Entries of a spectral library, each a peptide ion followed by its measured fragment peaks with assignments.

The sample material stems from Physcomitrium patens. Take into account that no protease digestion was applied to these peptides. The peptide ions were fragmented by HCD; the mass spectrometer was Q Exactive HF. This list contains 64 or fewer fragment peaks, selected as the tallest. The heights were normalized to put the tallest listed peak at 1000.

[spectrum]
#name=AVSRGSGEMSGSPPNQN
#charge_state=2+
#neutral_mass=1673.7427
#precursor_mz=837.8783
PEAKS
138.055 -- 14
161.081 -- 25
173.092 -- 13
178.201 -- 29
187.060 -- 13
204.086 -- 22
229.118 -- 15
243.109 -- 34 "y2-H2O"
244.093 -- 30 "y2-NH3"
261.119 -- 34 "y2"
276.108 -- 13
302.135 -- 25
309.156 -- 35 "int PPN"
326.182 -- 22
340.162 -- 16 "int PNQ"
414.246 -- 19 "b4"
420.188 -- 16
437.215 -- 93 "int PPNQ"
455.189 -- 24 "y4-NH3"
455.225 -- 20
461.188 -- 12
464.223 -- 12
472.216 -- 56 "y4"
524.247 -- 12
535.216 -- 16
544.743 -- 19 "b12-H2O++"
550.237 -- 25
551.248 -- 14
552.242 -- 194 "y5-NH3"
558.300 -- 17 "b6"
569.268 -- 890 "y5"
593.270 -- 12 "b13-H2O++"
656.300 -- 31 "y6"
707.826 -- 11 "b15++"
735.306 -- 29
744.364 -- 66 "b8"
754.338 -- 13
762.846 -- 26 "b16-H2O++"
763.344 -- 30 "b16-NH3++"
771.853 -- 90 "b16++"
799.461 -- 12
800.354 -- 20 "y8"
820.365 -- 18
820.859 -- 25
828.878 -- 15 "prec-H2O++"
829.370 -- 54 "prec-NH3++"
875.405 -- 79 "b9"
934.439 -- 15 "a10"
936.386 -- 12
944.427 -- 13 "b10-H2O"
962.437 -- 65 "b10"
1013.473 -- 11
1019.458 -- 72 "b11"
1060.487 -- 11
1061.471 -- 12
1076.480 -- 22
1078.495 -- 179 "a12"
1088.480 -- 156 "b12-H2O"
1106.490 -- 1000 "b12"
1141.541 -- 19
1173.530 -- 11
1185.531 -- 25 "b13-H2O"
1203.543 -- 20 "b13"
1414.640 -- 78 "b15"
Confidence in the match: very strong

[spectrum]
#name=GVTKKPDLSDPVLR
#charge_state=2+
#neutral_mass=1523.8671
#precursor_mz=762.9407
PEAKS
129.102 -- 229 "a2"
138.055 -- 34
148.060 -- 22
157.097 -- 19 "b2"
169.134 -- 32 "int PV-CO"
175.119 -- 31 "y1"
178.199 -- 85
197.128 -- 44 "int PV"
204.087 -- 29
212.139 -- 38
213.124 -- 17
219.098 -- 64
227.103 -- 21
230.150 -- 354 "a3"
257.197 -- 70 "int KK"
258.145 -- 61 "b3"
268.166 -- 45
298.140 -- 44
358.245 -- 42 "a4"
368.229 -- 71 "b4-H2O"
386.240 -- 47 "b4"
415.219 -- 175
484.325 -- 538 "y4"
486.220 -- 17
486.256 -- 45
494.262 -- 21
496.325 -- 23 "b5-H2O"
514.335 -- 282 "b5"
515.246 -- 16
547.260 -- 18
556.268 -- 28
565.299 -- 28
570.326 -- 83 "y10++"
604.796 -- 24
614.314 -- 35
634.372 -- 39 "y11++"
640.327 -- 16
644.288 -- 25
654.326 -- 17
684.896 -- 83 "y12++"
686.384 -- 28 "y6"
712.351 -- 123
725.346 -- 24
726.413 -- 30 "b7"
742.677 -- 20
743.008 -- 20
743.356 -- 60
753.934 -- 29 "prec-H2O++"
754.434 -- 53 "prec-NH3++"
783.389 -- 46
796.384 -- 48
799.467 -- 77 "y7"
814.394 -- 136
839.500 -- 23 "b8"
911.445 -- 21
914.493 -- 21 "y8"
1011.546 -- 1000 "y9"
1040.488 -- 33
1041.556 -- 239 "b10"
1093.515 -- 39
1111.525 -- 125
1139.640 -- 188 "y10"
1307.650 -- 30
1350.762 -- 23 "b13"
Confidence in the match: very strong